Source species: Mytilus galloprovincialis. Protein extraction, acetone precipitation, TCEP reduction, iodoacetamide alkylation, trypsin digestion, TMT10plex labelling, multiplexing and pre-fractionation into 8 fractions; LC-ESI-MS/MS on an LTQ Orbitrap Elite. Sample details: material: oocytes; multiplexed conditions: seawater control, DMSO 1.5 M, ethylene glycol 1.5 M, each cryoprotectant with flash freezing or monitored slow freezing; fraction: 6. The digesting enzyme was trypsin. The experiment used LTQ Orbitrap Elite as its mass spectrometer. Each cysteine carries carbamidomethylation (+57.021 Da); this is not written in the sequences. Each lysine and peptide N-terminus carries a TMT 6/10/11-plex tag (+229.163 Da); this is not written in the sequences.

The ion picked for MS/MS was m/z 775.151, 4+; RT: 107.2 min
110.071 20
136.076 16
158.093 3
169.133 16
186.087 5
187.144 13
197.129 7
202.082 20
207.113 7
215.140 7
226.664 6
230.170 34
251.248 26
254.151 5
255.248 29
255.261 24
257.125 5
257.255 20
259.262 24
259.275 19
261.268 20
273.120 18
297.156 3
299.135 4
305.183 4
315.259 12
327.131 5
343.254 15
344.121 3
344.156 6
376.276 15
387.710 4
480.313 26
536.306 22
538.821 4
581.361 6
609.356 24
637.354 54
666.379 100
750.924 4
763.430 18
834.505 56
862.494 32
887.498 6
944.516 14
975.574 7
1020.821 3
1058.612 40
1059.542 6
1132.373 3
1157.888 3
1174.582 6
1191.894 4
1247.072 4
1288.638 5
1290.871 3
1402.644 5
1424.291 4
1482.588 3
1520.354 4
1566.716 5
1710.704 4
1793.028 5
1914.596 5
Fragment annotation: y1 +K = 376.276, y2 +C = 536.306, y3 +T = 637.354, y4^2 +H = 387.710, y5 +L = 887.498, y6 +G = 944.516, y7 +D = 1059.542, y8 +N[Deamidated] = 1174.582, y10 +NN = 1402.644, b1 +I = 343.254, b2 +H = 480.313, b3 +E = 609.356, b3^2 = 305.183, b4 +G = 666.379, b5 +P = 763.430, b6 +V = 862.494, b7 +L = 975.574, b8^2 +T = 538.821, b8-H2O = 1058.612, a1 = 315.259, a3 = 581.361, a6 = 834.505, int(NA-CO) = 158.093, int(PV-CO) = 169.133, int(NA) = 186.087, int(LT-CO) = 187.144, int(PV) = 197.129, int(SN) = 202.082, int(LT) = 215.140, int(GPV) = 254.151, int(NAA) = 257.125, int(SNA) = 273.120, int(NNN[Deamidated]) = 344.121, int(SNAA) = 344.156, H immonium = 110.071, Y immonium = 136.076, tag ion = 230.170
Top hit: IHEGPVLTISNAAYNNN[Deamidated]DGLHTCK
Est. probability: 0.70
Next best: IHEGPVLTISNAAYN[Deamidated]NNDGLHTCK 0.15; IHEGPVLTISNAAYNN[Deamidated]NDGLHTCK 0.10
The fragments leave the site open.
Source protein: Hemicentin (MGAL_10B047027, A0A8B6FU41) | Residues: 2490-2513 | Precursor neutral mass: 3096.575 Da